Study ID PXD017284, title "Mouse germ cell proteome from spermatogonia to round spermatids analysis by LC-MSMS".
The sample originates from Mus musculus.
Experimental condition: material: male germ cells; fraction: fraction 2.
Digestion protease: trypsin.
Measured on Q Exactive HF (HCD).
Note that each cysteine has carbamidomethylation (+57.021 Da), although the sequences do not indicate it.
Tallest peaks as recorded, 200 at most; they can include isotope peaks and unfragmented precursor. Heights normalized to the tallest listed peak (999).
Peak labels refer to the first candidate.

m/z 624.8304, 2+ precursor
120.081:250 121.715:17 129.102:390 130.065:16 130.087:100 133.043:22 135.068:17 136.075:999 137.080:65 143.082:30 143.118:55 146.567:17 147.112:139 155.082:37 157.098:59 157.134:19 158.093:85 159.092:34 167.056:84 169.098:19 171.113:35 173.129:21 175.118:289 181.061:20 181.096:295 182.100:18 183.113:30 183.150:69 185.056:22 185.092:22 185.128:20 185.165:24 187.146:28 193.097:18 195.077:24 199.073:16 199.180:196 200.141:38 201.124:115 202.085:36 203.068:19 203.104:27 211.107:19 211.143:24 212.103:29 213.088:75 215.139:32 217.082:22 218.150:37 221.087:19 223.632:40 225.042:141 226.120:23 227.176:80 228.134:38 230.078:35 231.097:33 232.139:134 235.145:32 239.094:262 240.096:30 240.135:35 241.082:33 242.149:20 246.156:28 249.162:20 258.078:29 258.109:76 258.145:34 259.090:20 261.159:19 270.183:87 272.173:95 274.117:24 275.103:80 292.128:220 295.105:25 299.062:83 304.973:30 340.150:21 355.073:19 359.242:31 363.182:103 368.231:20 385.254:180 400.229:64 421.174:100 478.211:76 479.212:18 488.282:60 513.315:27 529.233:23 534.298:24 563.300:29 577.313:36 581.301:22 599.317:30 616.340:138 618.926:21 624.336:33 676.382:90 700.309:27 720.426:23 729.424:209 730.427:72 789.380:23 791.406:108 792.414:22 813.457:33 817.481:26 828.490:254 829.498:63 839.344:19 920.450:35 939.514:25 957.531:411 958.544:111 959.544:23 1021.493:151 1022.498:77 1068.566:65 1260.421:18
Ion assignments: 175.118 -> y1, 246.156 -> y2, 359.242 -> y3, 488.282 -> y4, 616.340 -> y5, 729.424 -> y6, 828.490 -> y7, 957.531 -> y8, 292.128 -> b2, 421.174 -> b3, 158.093 -> y1-NH3, 599.317 -> y5-NH3, 939.514 -> y8-H2O, 1068.566 -> y9-NH3, 534.298 -> y9-H2O++, 274.117 -> b2-H2O, 275.103 -> b2-NH3, 136.075 -> imm Y, 137.080 -> imm Y isotope, 730.427 -> y6 isotope, 829.498 -> y7 isotope
Rank 1: YQEVIQELAR
Estimated probability: 0.99
Chemical formula: C55H89N15O18 | Intensity explained: 37% | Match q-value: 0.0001